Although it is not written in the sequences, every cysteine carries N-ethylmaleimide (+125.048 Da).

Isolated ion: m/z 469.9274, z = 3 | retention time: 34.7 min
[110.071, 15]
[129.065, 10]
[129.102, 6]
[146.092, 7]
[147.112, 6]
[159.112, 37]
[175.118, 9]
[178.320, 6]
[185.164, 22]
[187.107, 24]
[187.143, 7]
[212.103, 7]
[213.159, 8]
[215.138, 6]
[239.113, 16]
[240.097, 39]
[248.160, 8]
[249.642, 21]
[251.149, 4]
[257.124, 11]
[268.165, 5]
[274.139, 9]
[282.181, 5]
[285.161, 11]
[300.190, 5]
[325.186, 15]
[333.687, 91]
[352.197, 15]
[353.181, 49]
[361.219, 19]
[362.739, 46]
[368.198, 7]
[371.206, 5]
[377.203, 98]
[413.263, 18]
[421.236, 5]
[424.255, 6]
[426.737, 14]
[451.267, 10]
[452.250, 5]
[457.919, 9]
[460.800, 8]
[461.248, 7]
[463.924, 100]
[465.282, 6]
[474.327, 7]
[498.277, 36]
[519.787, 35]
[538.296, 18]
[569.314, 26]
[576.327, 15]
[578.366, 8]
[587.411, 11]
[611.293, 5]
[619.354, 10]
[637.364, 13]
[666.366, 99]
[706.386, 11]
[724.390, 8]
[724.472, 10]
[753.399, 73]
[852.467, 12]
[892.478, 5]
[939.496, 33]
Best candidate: QQLVSVSPAHSVR, 99%
Modified residues: none; Precursor mass error: -1.9 ppm
Annotated peaks: [(110.071, "imm. H"), (159.112, "int(VS-CO)"), (175.118, "y1"), (185.164, "int(LV-CO)"), (187.107, "int(VS)"), (213.159, "int(LV)"), (239.113, "b2-H2O"), (240.097, "b2-NH3"), (249.642, "y4++"), (257.124, "b2"), (274.139, "int(SVS)"), (282.181, "int(LVS-H2O)"), (285.161, "y5++"), (300.190, "int(LVS)"), (333.687, "y6++"), (352.197, "b3-H2O"), (353.181, "b3-NH3"), (361.219, "y3"), (368.198, "y7-H2O++"), (377.203, "y7++"), (426.737, "y8++"), (451.267, "b4-H2O"), (452.250, "b4-NH3"), (461.248, "y9-H2O++"), (463.924, "p-H2O+++"), (498.277, "y4"), (519.787, "y10++"), (538.296, "b5-H2O"), (569.314, "y5"), (576.327, "y11++"), (637.364, "b6-H2O"), (666.366, "y6"), (753.399, "y7"), (852.467, "y8"), (939.496, "y9")]
Probable second peptide in the scan: LTHIIITK (2+, m/z 469.80): y1 147.112, b2 215.138, y2 248.160, b4 465.282, y4 474.327, b5 578.366, y5 587.411, y6 724.472

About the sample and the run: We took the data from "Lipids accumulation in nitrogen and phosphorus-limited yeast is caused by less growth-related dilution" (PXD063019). Species listed for the study: Yarrowia lipolytica and Rhodotorula toruloides. The sample: strain: IFO0880; material: cells; method: label-free data-dependent acquisition, Orbitrap Fusion Lumos. The digestion used trypsin. Tandem mass spectra were obtained by HCD.